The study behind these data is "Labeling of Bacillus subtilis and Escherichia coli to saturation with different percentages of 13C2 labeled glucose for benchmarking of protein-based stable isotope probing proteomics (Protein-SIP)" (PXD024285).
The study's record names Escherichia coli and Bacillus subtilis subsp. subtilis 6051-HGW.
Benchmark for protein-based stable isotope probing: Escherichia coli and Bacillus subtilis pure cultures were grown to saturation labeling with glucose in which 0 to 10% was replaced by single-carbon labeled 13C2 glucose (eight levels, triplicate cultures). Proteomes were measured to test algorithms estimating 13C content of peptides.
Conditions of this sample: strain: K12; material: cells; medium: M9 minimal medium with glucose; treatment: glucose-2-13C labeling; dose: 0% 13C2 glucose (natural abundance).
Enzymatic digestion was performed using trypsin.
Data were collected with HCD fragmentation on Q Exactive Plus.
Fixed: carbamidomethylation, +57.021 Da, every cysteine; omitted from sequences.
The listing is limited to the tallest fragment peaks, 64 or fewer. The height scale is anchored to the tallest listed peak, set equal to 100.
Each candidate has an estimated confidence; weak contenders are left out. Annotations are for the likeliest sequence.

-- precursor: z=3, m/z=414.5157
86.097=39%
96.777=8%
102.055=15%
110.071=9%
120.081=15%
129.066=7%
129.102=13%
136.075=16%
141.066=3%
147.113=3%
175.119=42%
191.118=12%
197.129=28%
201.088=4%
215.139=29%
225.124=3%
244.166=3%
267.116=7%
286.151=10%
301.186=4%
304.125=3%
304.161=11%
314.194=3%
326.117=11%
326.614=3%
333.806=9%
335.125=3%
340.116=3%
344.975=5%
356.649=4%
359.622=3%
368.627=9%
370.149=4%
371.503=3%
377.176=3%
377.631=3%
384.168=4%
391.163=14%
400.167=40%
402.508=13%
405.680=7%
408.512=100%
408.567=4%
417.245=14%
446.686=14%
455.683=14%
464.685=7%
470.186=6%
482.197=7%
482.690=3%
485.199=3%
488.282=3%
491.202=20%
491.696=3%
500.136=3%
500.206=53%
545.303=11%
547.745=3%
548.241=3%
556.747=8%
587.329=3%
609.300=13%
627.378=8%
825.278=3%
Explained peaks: 175.119 y1 +R, 304.161 y2 +E, 417.245 y3 +I, 488.282 y4 +A, 545.303 y5 +G, 356.649 y6 2+ +E(+37.95), 400.167 y7 2+ +S, 464.685 y8 2+ +E, 500.206 y9 2+ +A, 333.806 y9 3+, 556.747 y10 2+ +L, 371.503 y10 3+, 286.151 y2-H2O, 391.163 y7-H2O 2+, 455.683 y8-H2O 2+, 491.202 y9-H2O 2+, 491.696 y9-NH3 2+, 547.745 y10-H2O 2+, 225.124 b2-H2O, 102.055 a1, 215.139 a2, 408.512 parent-H2O 3+, 129.066 int GA, 201.088 int AE, 86.097 imm. L/I
First choice: ELAESEGAIER, carrying a calcium ion in place of two protons (+37.947 Da) at an undetermined site (highly likely)
Species: Escherichia coli
Measured neutral mass: 1240.525 Da